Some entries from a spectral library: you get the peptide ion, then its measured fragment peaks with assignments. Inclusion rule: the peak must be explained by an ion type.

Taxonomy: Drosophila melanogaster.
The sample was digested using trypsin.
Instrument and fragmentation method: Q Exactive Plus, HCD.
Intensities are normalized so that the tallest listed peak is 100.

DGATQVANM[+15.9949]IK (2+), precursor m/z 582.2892
```text
#1 129.102  100.0 (y1-H2O)
#2 84.081  78.1 (imm K-NH3)
#3 592.312  75.2 (y5)
#4 691.381  61.9 (y6)
#5 244.093  53.4 (b3)
#6 173.056  46.3 (b2)
#7 230.114  33.7 (internal-TQ)
#8 819.439  31.1 (y7)
#9 147.113  26.5 (y1)
#10 521.275  25.8 (y4)
#11 345.141  25.7 (b4)
#12 327.130  22.7 (b4-H2O)
#13 802.413  22.3 (y7-NH3)
#14 920.487  20.5 (y8)
#15 627.381  18.4 (y6-CH4SO)
#16 573.284  15.5 (parent-H2O^2+)
#17 528.315  14.7 (y5-CH4SO)
#18 216.098  12.5 (a3)
#19 455.190  11.4 (b5-H2O)
#20 473.199  10.8 (b5)
#21 460.747  10.4 (y8^2+)
#22 101.108  9.9 (imm K)
#23 856.489  9.8 (y8-CH4SO)
#24 212.103  8.9 (internal-TQ-H2O)
#25 487.260  8.9 (y9-H2O^2+)
#26 88.040  8.0 (a1)
#27 86.097  7.8 (imm L/I)
#28 755.444  7.5 (y7-CH4SO)
#29 333.123  7.5 (internal-ANM[+15.9949])
#30 554.258  7.1 (b6-H2O)
#31 173.092  6.9 (internal-AT)
#32 407.232  6.8 (y3)
#33 260.197  6.8 (y2)
#34 130.086  5.9 (y1-NH3)
#35 457.277  5.4 (y4-CH4SO)
#36 101.071  5.2 (imm Q)
#37 84.045  4.6 (imm Q-NH3)
```
Probability: 99%